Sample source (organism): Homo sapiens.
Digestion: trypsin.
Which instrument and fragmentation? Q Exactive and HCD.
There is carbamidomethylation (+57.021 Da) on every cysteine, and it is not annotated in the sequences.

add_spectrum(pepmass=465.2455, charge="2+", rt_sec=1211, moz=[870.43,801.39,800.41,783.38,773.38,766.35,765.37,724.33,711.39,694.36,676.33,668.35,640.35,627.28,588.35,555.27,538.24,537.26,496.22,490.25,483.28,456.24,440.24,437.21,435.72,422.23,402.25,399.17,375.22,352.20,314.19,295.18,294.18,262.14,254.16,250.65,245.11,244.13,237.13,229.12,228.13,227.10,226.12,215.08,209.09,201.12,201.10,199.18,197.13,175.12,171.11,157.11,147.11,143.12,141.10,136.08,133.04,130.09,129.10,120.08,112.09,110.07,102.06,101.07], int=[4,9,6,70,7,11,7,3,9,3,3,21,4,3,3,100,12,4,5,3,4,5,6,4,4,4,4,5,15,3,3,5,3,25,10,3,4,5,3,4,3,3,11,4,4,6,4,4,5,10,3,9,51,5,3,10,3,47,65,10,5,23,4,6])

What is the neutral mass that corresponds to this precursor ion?
928.476 Da, where the mass equals 2 times (m/z − 1.00728).

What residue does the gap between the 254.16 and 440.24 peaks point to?
Taking the difference yields 186.08, in agreement with tryptophan (W), residue mass 186.08.

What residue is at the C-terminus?
Lysine [K].

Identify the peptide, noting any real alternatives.
RPWDLDK, near certain

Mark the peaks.
147.11	y1 +K
262.14	y2 +D
375.22	y3 +L
490.25	y4 +D
676.33	y5 +W
773.38	y6 +P
254.16	b2 +RP
440.24	b3 +W
555.27	b4 +D
668.35	b5 +L
783.38	b6 +D
129.10	y1-18
130.09	y1-17
244.13	y2-18
245.11	y2-17
237.13	b2-17
422.23	b3-18
537.26	b4-18
538.24	b4-17
765.37	b6-18
766.35	b6-17
640.35	a5
456.24	precursor-18(2+)
201.12	internal DL-28
229.12	internal DL
399.17	internal PWD
627.28	internal PWDLD
112.09	Imm-R-17

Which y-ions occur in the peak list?
y1, y2, y3, y4, y5 and y6.

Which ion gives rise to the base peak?
m/z 555.27: b4, the first 4 residues (RPWD), charge 1+.

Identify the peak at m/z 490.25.
The peak at m/z 490.25 is y4: the last 4 residues (DLDK), charge 1+.

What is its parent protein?
Coiled-coil domain-containing protein 9B (CCDC9B, Q6ZUT6), residues 262 to 268.